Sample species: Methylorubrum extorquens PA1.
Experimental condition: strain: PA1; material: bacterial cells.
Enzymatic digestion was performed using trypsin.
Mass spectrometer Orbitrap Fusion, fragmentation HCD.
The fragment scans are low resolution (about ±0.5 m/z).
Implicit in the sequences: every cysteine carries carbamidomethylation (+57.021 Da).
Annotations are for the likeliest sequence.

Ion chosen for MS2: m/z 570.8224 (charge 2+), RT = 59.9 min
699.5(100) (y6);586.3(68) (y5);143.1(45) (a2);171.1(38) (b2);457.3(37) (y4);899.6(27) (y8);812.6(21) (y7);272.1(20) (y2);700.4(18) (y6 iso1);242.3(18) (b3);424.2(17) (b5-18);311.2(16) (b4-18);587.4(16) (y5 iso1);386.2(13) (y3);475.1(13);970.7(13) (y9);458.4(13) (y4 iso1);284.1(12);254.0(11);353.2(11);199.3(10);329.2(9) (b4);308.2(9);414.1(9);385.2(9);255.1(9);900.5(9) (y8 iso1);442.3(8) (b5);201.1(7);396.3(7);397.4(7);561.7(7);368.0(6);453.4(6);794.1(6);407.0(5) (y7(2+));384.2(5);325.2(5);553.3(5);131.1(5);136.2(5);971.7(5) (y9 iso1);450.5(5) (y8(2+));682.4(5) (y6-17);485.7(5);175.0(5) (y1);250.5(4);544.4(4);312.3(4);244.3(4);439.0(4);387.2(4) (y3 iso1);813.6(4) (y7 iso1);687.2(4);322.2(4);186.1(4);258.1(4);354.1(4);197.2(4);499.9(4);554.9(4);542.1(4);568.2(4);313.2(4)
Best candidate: GLASLLEANPR (confidence 99%)
PTMs: none | Mass error: +0.3 ppm | Intensity explained: 69% | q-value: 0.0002 | Precursor neutral mass: 1139.630 Da | Stretches of unproven order: G1-L2